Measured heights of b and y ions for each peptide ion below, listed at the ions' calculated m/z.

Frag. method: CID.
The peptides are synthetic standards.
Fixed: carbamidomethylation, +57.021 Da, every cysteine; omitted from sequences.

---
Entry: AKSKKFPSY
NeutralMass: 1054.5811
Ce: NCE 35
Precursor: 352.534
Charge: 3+
mz: [182.081,200.139,269.113,272.184,321.168,345.719,366.166,385.216,394.245,415.266,428.732,437.761,492.779,513.234,543.361,641.329,690.430]
intensity: [62,11,8,5,3,28,7,3,7,5,100,84,43,3,2,2,2]
label: ["y1","b2","y2","b5²⁺","y5²⁺","b6²⁺","y3","y6²⁺","b7²⁺","b4","y7²⁺","b8²⁺","y8²⁺","y4","b5","y5","b6"]

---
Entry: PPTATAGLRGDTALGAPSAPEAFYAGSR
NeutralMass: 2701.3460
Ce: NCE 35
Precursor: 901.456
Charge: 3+
mz: [296.160,367.198,390.210,450.714,468.245,499.241,519.272,534.759,539.282,553.273,569.796,578.275,596.304,605.315,626.801,661.857,690.367,700.341,709.388,725.886,747.373,771.378,774.412,782.891,817.928,853.447,865.489,890.929,919.439,922.510,966.495,997.474,1002.013,1037.537,1054.032,1068.511,1075.547,1082.543,1118.061,1138.585,1155.543,1157.079,1168.585,1192.598,1204.104,1209.622,1221.108,1252.596,1254.628,1264.624,1303.154,1322.706,1323.633,1379.728,1380.654,1450.765,1493.738,1665.823,1705.887]
intensity: [2,3,2,2,3,8,11,3,3,7,4,1,5,9,40,19,18,9,2,78,3,14,6,1,10,32,5,2,2,2,5,91,4,4,3,15,5,10,12,4,16,10,12,3,9,5,2,100,31,1,16,6,8,4,17,31,2,4,2]
label: ["b3","b4","y4","y8²⁺","b5","y9²⁺","b11²⁺","y10²⁺","b6","y5","b12²⁺","y11²⁺","b7","b13²⁺","y12²⁺","b14²⁺","b15²⁺","y6","b8","b16²⁺","y15²⁺","y7","b17²⁺","y16²⁺","b18²⁺","b19²⁺","b9","y18²⁺","y19²⁺","b10","b21²⁺","y9","b22²⁺","b11","y21²⁺","y10","b23²⁺","y22²⁺","y23²⁺","b12","y11","b24²⁺","y24²⁺","b25²⁺","y25²⁺","b13","b26²⁺","y12","y26²⁺","b27²⁺","y27²⁺","b14","y13","b15","y14","b16","y15","y17","b19"]

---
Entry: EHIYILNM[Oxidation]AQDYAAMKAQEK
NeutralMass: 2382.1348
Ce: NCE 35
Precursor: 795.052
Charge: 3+
mz: [267.109,276.155,380.193,403.215,404.214,442.237,475.251,520.266,543.256,551.273,577.779,603.346,641.808,656.340,677.327,734.387,750.845,754.348,769.424,805.424,807.866,825.385,864.408,876.461,883.467,890.905,920.950,990.471,1002.482,1030.503,1039.524,1054.501,1059.024,1101.540,1119.022,1127.553,1154.551,1344.625,1353.647]
intensity: [8,1,16,2,6,1,6,8,4,1,2,10,2,8,7,4,5,2,8,5,36,1,78,6,2,3,42,5,100,1,5,2,72,2,2,2,3,1,1]
label: ["b2","y2","b3","y7²⁺","y3","b7²⁺","y4","y9²⁺","b4","b9²⁺","y10²⁺","y5","y11²⁺","b5","y12²⁺","y6","y13²⁺","b12²⁺","b6","y7","y14²⁺","b14²⁺","y15²⁺","y8","b7","b15²⁺","y16²⁺","b17²⁺","y17²⁺","b8","y9","b18²⁺","y18²⁺","b9","b19²⁺","y19²⁺","y10","b11","y12"]